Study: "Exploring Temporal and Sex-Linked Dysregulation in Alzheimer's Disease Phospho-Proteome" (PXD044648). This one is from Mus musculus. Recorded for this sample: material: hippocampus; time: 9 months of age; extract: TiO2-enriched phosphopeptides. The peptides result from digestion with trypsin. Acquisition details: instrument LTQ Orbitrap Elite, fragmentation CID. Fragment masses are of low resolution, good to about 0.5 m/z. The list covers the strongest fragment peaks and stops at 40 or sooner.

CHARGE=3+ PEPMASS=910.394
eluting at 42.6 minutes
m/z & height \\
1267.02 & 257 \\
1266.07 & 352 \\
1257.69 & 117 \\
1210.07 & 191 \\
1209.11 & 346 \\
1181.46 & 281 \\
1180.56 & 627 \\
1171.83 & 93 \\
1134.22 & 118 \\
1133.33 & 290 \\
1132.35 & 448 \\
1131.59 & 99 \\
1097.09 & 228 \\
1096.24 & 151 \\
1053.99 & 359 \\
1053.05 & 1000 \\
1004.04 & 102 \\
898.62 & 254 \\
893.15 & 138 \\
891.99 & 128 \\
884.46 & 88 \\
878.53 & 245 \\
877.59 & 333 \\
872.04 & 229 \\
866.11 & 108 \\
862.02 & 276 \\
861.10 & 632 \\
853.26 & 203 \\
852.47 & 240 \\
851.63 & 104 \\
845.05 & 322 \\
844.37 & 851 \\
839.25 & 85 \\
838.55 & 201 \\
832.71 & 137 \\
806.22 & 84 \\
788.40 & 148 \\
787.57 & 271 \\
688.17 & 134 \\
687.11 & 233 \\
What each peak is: y22+++ 787.57; y19++ 1053.05; y21++ 1132.35; y22++ 1180.56; y23++ 1209.11; y24++ 1266.07
Possible sequences: {"VVNGPASPSESTSEEPGSQPEHS[Phospho]PSR": "tentative", "VVNGPASPSESTSEEPGSQPEHSPS[Phospho]R": "speculative", "VVNGPASPSESTSEEPGS[Phospho]QPEHSPSR": "speculative", "VVNGPASPSESTS[Phospho]EEPGSQPEHSPSR": "speculative"}